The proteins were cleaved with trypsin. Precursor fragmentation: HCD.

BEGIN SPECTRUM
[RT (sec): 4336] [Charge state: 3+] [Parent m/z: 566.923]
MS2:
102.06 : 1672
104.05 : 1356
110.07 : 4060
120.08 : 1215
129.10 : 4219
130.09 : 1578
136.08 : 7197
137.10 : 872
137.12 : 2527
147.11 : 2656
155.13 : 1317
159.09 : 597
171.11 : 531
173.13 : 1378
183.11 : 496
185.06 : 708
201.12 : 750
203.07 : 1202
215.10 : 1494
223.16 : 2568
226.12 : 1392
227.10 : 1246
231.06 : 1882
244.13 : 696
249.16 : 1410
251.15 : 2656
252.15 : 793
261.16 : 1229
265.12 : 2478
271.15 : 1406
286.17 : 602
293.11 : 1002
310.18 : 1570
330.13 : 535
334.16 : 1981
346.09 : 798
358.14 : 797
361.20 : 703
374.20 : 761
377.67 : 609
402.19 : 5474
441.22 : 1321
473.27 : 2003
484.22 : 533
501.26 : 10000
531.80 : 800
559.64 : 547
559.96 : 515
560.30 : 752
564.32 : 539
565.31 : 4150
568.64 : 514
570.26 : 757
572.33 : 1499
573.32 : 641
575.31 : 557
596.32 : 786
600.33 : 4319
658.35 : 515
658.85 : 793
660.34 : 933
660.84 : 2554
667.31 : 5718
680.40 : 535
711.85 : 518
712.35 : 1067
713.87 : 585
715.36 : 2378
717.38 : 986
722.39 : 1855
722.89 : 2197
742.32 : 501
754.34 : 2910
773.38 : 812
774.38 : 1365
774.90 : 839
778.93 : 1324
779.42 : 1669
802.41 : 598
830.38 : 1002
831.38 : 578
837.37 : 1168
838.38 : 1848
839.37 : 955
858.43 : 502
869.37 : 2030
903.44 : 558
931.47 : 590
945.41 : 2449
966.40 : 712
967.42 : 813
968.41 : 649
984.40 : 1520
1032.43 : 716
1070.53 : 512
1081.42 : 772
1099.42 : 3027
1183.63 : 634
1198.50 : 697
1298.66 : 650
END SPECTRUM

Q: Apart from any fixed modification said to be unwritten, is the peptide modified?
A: Nope.

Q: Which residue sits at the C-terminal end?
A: It is lysine (K).

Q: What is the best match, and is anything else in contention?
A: RNMVVDDDSPEMYK [near certain, 99%]

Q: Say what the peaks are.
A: 102.06 imm(E) | 104.05 imm(M) | 129.10 y1-18 | 130.09 y1-17 | 136.08 imm(Y) | 147.11 y1 | 185.06 int DS-18 | 203.07 int DS | 215.10 int VD | 227.10 int PE | 231.06 int DD | 271.15 b2 | 310.18 y2 | 334.16 y5^2 | 346.09 int DDD | 358.14 int PEM | 374.20 a3 | 377.67 y6^2 | 402.19 b3 | 441.22 y3 | 473.27 a4 | 501.26 b4 | 570.26 y4 | 572.33 a5 | 600.33 b5 | 667.31 y5 | 715.36 b6 | 754.34 y6 | 830.38 b7 | 869.37 y7 | 945.41 b8 | 984.40 y8 | 1081.42 y9-18 | 1099.42 y9 | 1198.50 y10